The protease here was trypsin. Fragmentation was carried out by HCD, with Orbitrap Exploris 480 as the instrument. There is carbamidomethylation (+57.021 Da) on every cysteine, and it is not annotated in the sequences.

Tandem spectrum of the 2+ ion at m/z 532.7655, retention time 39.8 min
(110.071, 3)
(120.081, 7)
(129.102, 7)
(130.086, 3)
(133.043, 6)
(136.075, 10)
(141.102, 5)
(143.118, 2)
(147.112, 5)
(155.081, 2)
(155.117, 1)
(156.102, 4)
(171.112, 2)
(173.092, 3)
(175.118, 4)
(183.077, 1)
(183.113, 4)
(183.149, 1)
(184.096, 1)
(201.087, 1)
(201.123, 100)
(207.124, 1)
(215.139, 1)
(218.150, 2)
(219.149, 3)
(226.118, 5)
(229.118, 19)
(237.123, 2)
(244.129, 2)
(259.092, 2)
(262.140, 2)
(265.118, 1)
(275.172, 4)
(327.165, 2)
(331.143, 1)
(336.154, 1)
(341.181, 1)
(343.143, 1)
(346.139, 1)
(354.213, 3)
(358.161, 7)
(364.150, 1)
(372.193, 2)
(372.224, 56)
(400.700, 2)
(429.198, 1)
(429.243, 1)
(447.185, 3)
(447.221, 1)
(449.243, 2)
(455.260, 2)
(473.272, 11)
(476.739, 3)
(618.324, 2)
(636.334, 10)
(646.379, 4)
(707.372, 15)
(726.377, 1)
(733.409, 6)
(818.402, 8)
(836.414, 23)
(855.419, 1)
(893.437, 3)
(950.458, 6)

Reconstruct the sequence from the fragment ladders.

Taking the precursor at m/z 532.7655 with its charge of 2+, we get a neutral mass of 1063.516 Da.

y ladder as read from the C-terminus, with water plus a proton (19.018) as the base:
y1 147.112: +128.094 = K
y2 218.150: +71.038 = A
y3 275.172: +57.022 = G
y4 372.224: +97.052 = P
y5 473.272: +101.048 = T
y6 636.334: +163.062 = Y
y7 707.372: +71.038 = A
y8 836.414: +129.042 = E
Interval from the last y ion to the full peptide (MH+): 228.11 = possibly D + L/I, or E + V, or M + P (order not shown)

b ions read from the N-terminal end; the starting point is a proton (1.007):
b2 229.118: +228.111 = possibly D + L/I, or E + V, or M + P (order not shown)
b3 358.161: +129.043 = E
b4 429.198: +71.037 = A

What the steps support is [228.111 Da]EAYTPGAK; they leave the rest open.

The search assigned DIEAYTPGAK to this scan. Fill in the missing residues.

DI accounts for the 228.111 gap (calc. 228.111).
The peptide's calculated mass is 1063.519 Da.

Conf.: 99%
Ion assignments: 129.102 y1-H2O, 130.086 y1-NH3, 136.075 imm Y, 147.112 y1, 155.081 internal-PG, 173.092 internal-EA-CO, 183.077 internal-EA-H2O, 201.087 internal-EA, 201.123 a2, 218.150 y2, 226.118 internal-PGA, 229.118 b2, 237.123 internal-YT-CO, 265.118 internal-YT, 275.172 y3, 327.165 internal-TPGA, 336.154 internal-AYT, 346.139 internal-EAY-H2O, 354.213 y4-H2O, 358.161 b3, 364.150 internal-EAY, 372.224 y4, 429.198 b4, 455.260 y5-H2O, 473.272 y5, 618.324 y6-H2O, 636.334 y6, 707.372 y7, 818.402 y8-H2O, 836.414 y8